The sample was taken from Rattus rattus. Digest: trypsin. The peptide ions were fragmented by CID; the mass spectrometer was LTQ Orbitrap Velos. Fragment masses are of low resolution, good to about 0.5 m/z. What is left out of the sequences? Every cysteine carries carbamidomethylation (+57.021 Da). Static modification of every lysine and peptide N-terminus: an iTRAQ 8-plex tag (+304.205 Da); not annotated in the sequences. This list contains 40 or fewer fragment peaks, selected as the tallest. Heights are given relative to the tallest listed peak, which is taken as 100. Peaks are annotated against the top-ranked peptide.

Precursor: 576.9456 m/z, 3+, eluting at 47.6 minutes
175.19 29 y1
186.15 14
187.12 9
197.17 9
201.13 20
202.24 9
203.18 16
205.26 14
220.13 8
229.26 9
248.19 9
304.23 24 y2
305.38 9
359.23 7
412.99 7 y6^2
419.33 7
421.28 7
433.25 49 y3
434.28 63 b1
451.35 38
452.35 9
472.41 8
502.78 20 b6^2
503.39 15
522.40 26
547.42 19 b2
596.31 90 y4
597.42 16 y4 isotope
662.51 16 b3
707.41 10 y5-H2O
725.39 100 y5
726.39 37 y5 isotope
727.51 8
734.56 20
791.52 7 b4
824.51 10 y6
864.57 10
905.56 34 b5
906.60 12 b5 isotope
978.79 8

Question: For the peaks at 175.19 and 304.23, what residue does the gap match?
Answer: With a residue mass of 129.04, glutamate (E) matches the gap of 129.04.

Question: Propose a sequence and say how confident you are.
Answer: ELDENVEYEER, 99%

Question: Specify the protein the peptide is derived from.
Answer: Retinoblastoma-binding protein 5 (Rbbp5, A6IC52, Rattus norvegicus), residues 338 to 348.